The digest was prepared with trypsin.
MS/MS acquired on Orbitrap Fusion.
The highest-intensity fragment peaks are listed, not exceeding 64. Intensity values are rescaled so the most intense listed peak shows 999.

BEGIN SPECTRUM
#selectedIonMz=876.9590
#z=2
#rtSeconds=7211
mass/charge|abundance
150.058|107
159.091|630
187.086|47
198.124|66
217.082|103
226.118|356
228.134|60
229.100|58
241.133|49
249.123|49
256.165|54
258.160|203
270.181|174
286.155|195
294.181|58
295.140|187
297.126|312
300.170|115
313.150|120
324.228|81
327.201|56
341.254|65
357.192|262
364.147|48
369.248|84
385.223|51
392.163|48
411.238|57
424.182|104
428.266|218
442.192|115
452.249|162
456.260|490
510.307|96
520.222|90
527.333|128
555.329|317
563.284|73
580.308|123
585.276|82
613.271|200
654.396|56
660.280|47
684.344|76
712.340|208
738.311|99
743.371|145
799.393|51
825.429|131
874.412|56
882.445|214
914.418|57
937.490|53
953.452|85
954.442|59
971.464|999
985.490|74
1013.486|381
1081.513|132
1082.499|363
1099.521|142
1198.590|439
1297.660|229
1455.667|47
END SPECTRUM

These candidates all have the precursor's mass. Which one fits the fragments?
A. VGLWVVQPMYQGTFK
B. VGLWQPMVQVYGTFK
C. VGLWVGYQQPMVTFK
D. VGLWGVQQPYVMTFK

Answer: A
Ion types: b and y; matched: 13 for A, 5 for B, 6 for C and 4 for D.

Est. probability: 99%
Peaks accounted for: 159.091 is imm. W, 198.124 is int QP-CO, 226.118 is int QP, 228.134 is int VQ, 229.100 is int PM, 249.123 is int TF, 258.160 is int WV-CO, 270.181 is b3, 286.155 is int WV, 294.181 is y2, 300.170 is int LW, 327.201 is int VVQ, 357.192 is int GLW, 385.223 is int WVV, 392.163 is int PMY, 428.266 is a4, 452.249 is y4, 456.260 is b4, 520.222 is int QPMY, 527.333 is a5, 555.329 is b5, 563.284 is y5-NH3, 580.308 is y5, 654.396 is b6, 743.371 is y6, 874.412 is y7, 953.452 is y8-H2O, 954.442 is y8-NH3, 971.464 is y8, 1081.513 is y9-H2O, 1082.499 is y9-NH3, 1099.521 is y9, 1198.590 is y10, 1297.660 is y11
Apparently also in the isolation window: VDGGFHVLGMPQSEFM [z=2] - 150.058 is y1, 297.126 is y2, 613.271 is b6, 712.340 is b7, 738.311 is y6, 825.429 is b8, 882.445 is b9, 1013.486 is b10